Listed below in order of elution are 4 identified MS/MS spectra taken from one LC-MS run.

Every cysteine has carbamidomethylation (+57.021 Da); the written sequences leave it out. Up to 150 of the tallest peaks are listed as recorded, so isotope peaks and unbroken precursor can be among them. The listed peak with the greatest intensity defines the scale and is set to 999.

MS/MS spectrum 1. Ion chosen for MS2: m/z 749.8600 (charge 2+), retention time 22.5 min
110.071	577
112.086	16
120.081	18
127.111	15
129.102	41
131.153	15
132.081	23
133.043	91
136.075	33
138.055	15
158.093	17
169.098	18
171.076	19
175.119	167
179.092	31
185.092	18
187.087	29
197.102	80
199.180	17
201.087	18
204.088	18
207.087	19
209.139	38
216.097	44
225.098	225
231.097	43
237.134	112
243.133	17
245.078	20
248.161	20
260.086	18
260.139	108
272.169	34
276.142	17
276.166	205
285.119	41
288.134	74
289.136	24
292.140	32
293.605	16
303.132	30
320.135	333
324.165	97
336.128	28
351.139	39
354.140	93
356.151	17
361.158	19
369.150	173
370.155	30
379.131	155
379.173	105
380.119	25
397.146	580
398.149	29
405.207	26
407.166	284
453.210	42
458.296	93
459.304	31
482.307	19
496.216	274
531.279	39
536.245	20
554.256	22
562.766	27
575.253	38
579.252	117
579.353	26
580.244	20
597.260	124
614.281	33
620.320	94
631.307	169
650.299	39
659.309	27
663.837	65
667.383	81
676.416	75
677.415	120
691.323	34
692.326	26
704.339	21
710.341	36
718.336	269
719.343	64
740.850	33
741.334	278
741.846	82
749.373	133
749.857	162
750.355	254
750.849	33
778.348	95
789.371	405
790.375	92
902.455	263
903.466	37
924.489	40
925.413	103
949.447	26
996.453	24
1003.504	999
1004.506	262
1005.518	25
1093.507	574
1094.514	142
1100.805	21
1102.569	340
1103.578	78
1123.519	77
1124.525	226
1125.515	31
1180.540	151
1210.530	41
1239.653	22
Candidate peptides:
1) [+43.0058]-ESHVTLASPEETR (99%)
Order not shown by the fragments: P9-E10
Peak identities:
* 110.071 = Imm-H
* 112.086 = Imm-R-NH3
* 158.093 = y1-NH3
* 175.119 = y1
* 185.092 = internal SP
* 197.102 = internal SH-CO
* 207.087 = internal SH-H2O
* 209.139 = internal HV-CO
* 225.098 = internal SH
* 231.097 = internal ET
* 237.134 = internal HV
* 260.086 = b2
* 276.166 = y2
* 324.165 = internal SHV
* 369.150 = a3
* 370.155 = a3 iso1
* 379.131 = b3-H2O
* 397.146 = b3
* 398.149 = b3 iso1
* 405.207 = y3
* 496.216 = b4
* 579.252 = b5-H2O
* 597.260 = b5
* 614.281 = y5-NH3
* 620.320 = y11 2+
* 631.307 = y5
* 663.837 = y12 2+
* 710.341 = b6
* 718.336 = y6
* 719.343 = y6 iso1
* 740.850 = precursor-H2O 2+
* 741.334 = precursor-NH3 2+
* 749.857 = precursor 2+
* 750.355 = precursor 2+ iso1
* 789.371 = y7
* 790.375 = y7 iso1
* 902.455 = y8
* 903.466 = y8 iso1
* 1003.504 = y9
* 1004.506 = y9 iso1
* 1005.518 = y9 iso2
* 1102.569 = y10
* 1103.578 = y10 iso1

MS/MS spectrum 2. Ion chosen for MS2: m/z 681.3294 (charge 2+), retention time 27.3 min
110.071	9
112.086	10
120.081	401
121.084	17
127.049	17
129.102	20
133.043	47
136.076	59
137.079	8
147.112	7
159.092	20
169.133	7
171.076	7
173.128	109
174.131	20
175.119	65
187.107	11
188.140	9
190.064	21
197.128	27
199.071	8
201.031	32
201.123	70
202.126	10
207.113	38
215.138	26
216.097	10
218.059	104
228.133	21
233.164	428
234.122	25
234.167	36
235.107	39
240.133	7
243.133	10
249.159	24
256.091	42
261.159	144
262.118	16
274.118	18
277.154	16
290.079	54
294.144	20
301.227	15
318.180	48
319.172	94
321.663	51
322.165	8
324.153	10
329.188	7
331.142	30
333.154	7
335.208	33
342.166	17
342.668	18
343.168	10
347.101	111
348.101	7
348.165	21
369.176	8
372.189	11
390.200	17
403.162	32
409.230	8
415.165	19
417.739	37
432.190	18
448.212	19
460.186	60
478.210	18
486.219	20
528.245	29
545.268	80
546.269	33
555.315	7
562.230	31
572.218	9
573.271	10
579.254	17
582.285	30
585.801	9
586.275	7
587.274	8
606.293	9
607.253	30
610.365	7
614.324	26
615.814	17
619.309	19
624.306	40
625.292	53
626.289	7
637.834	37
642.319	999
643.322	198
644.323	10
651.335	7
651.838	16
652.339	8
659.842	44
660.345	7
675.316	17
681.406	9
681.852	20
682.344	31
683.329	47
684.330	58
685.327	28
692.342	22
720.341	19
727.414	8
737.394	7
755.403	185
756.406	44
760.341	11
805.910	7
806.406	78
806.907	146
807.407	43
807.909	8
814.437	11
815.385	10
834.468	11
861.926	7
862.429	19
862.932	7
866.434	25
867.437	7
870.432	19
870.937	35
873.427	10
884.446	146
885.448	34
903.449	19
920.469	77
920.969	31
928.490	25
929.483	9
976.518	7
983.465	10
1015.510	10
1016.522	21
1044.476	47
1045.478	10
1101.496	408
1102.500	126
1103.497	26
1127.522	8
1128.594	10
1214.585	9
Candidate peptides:
1) FLGCELPPEGSR (99%)
Order not shown by the fragments: G10-S11
Peak identities:
* 112.086 = Imm-R-NH3
* 120.081 = Imm-F
* 121.084 = Imm-F iso1
* 133.043 = Imm-C(cam)
* 175.119 = y1
* 190.064 = internal GC-CO
* 215.138 = internal EL-CO
* 218.059 = internal GC
* 233.164 = a2
* 234.167 = a2 iso1
* 243.133 = internal EL
* 261.159 = b2
* 290.079 = internal CE
* 318.180 = b3
* 319.172 = y3
* 321.663 = y6 2+
* 322.165 = y6 2+ iso1
* 324.153 = internal PPE
* 331.142 = internal LGC
* 347.101 = internal GCE
* 348.101 = internal GCE iso1
* 403.162 = internal CEL
* 448.212 = y4
* 460.186 = internal LGCE
* 478.210 = b4
* 528.245 = y5-NH3
* 545.268 = y5
* 546.269 = y5 iso1
* 579.254 = a5
* 607.253 = b5
* 624.306 = y6-H2O
* 625.292 = y6-NH3
* 642.319 = y6
* 643.322 = y6 iso1
* 644.323 = y6 iso2
* 692.342 = a6
* 720.341 = b6
* 737.394 = y7-H2O
* 755.403 = y7
* 756.406 = y7 iso1
* 866.434 = y8-H2O
* 867.437 = y8-H2O iso1
* 884.446 = y8
* 885.448 = y8 iso1
* 1044.476 = y9
* 1045.478 = y9 iso1
* 1101.496 = y10
* 1102.500 = y10 iso1
* 1103.497 = y10 iso2
* 1214.585 = y11

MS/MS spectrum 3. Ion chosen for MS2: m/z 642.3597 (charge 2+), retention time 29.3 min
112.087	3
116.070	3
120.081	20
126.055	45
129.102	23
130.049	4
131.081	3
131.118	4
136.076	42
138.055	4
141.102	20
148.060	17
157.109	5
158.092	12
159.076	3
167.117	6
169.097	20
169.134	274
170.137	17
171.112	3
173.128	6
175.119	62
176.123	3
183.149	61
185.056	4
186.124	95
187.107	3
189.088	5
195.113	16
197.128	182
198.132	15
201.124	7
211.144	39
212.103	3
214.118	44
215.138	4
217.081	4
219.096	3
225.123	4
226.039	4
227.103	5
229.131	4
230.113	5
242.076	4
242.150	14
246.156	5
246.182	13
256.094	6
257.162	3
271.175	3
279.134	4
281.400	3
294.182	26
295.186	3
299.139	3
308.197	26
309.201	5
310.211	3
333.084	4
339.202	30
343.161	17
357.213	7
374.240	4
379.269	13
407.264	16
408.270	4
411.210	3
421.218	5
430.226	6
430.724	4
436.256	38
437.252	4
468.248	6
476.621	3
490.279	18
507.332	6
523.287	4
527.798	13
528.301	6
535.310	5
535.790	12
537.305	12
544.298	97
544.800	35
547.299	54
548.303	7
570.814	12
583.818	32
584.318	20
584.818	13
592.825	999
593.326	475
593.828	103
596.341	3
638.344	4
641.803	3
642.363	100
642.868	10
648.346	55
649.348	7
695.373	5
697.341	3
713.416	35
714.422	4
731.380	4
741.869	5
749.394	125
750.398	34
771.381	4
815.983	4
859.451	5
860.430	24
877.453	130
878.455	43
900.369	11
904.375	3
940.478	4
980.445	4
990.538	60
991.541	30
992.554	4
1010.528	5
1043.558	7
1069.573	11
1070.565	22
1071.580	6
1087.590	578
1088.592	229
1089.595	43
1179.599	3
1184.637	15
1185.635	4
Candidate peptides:
1) VPPLQTTGPFAR (99%)
Order not shown by the fragments: P9-F10
Peak identities:
* 112.087 = Imm-R-NH3
* 120.081 = Imm-F
* 131.081 = internal TG-CO
* 157.109 = y1-H2O
* 158.092 = y1-NH3
* 159.076 = internal TG
* 167.117 = internal PP-CO
* 169.134 = a2
* 170.137 = a2 iso1
* 175.119 = y1
* 176.123 = y1 iso1
* 183.149 = internal PL-CO
* 195.113 = internal PP
* 197.128 = b2
* 198.132 = b2 iso1
* 211.144 = internal PL
* 212.103 = internal QT-H2O
* 229.131 = y2-NH3
* 230.113 = internal QT
* 242.150 = internal LQ
* 246.156 = y2
* 294.182 = b3
* 295.186 = b3 iso1
* 308.197 = internal PPL
* 309.201 = internal PPL iso1
* 339.202 = internal PLQ
* 379.269 = a4
* 407.264 = b4
* 408.270 = b4 iso1
* 430.226 = y8-H2O 2+
* 430.724 = y8-H2O 2+ iso1
* 436.256 = internal PPLQ
* 490.279 = y4
* 535.790 = y10-NH3 2+
* 537.305 = internal PPLQT
* 544.298 = y10 2+
* 544.800 = y10 2+ iso1
* 547.299 = y5
* 548.303 = y5 iso1
* 583.818 = y11-H2O 2+
* 584.318 = y11-H2O 2+ iso1
* 584.818 = y11-H2O 2+ iso2
* 592.825 = y11 2+
* 593.326 = y11 2+ iso1
* 593.828 = y11 2+ iso2
* 642.363 = precursor 2+
* 642.868 = precursor 2+ iso1
* 648.346 = y6
* 649.348 = y6 iso1
* 731.380 = y7-H2O
* 749.394 = y7
* 750.398 = y7 iso1
* 860.430 = y8-NH3
* 877.453 = y8
* 878.455 = y8 iso1
* 990.538 = y9
* 991.541 = y9 iso1
* 1069.573 = y10-H2O
* 1070.565 = y10-NH3
* 1087.590 = y10
* 1088.592 = y10 iso1
* 1089.595 = y10 iso2
* 1184.637 = y11
* 1185.635 = y11 iso1

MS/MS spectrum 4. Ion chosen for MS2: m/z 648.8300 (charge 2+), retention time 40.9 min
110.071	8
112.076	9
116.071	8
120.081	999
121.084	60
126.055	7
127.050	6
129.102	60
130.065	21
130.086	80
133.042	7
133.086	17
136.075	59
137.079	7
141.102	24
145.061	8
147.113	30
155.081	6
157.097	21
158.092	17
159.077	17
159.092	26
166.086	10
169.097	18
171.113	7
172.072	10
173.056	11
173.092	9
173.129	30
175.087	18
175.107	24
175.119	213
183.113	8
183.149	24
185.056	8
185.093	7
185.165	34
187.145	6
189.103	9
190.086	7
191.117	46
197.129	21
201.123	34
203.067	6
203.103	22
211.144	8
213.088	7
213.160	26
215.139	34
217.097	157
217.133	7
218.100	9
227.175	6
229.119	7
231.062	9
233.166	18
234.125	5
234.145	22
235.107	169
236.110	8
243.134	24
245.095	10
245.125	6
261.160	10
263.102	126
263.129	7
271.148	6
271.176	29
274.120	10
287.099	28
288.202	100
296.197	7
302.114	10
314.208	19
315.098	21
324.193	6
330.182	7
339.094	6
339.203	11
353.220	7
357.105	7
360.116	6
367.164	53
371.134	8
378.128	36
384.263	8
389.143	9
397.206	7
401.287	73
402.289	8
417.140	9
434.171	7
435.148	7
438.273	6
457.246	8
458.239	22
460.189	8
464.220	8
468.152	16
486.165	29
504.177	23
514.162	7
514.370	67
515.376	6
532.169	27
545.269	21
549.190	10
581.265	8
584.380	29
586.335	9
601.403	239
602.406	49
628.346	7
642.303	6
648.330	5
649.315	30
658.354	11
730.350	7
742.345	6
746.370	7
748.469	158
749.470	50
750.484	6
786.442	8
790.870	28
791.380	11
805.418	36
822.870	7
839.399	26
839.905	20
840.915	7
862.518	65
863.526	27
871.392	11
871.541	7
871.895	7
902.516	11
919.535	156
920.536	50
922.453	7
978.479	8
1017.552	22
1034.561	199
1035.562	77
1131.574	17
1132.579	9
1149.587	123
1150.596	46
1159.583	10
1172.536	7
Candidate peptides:
1) FDDGNFSLLIR (99%)
Order not shown by the fragments: none
Peak identities:
* 120.081 = Imm-F
* 121.084 = Imm-F iso1
* 145.061 = internal DG-CO
* 158.092 = y1-NH3
* 172.072 = internal GN
* 173.056 = internal DG
* 173.129 = internal SL-CO
* 175.119 = y1
* 183.113 = internal SL-H2O
* 201.123 = internal SL
* 203.067 = internal DD-CO
* 227.175 = internal LL
* 231.062 = internal DD
* 235.107 = a2
* 236.110 = a2 iso1
* 263.102 = b2
* 271.176 = y2-NH3
* 287.099 = internal DGN
* 288.202 = y2
* 296.197 = internal SLL-H2O
* 314.208 = internal SLL
* 360.116 = b3-H2O
* 378.128 = b3
* 384.263 = y3-NH3
* 401.287 = y3
* 402.289 = y3 iso1
* 417.140 = b4-H2O
* 435.148 = b4
* 514.370 = y4
* 515.376 = y4 iso1
* 532.169 = b5-NH3
* 549.190 = b5
* 584.380 = y5-NH3
* 601.403 = y5
* 602.406 = y5 iso1
* 748.469 = y6
* 749.470 = y6 iso1
* 862.518 = y7
* 863.526 = y7 iso1
* 902.516 = y8-NH3
* 919.535 = y8
* 920.536 = y8 iso1
* 1034.561 = y9
* 1035.562 = y9 iso1
* 1131.574 = y10-H2O
* 1132.579 = y10-H2O iso1
* 1149.587 = y10
* 1150.596 = y10 iso1

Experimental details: The sample comes from Homo sapiens. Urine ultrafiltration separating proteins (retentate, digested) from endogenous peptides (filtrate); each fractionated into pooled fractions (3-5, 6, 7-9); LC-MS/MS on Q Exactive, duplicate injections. Conditions of this sample: material: urine; clinical group: healthy; extract: protein fraction (ultrafiltration retentate, digested); fraction: fraction 3-5; method: LC-MS/MS, Q Exactive. Fragmentation was done with HCD.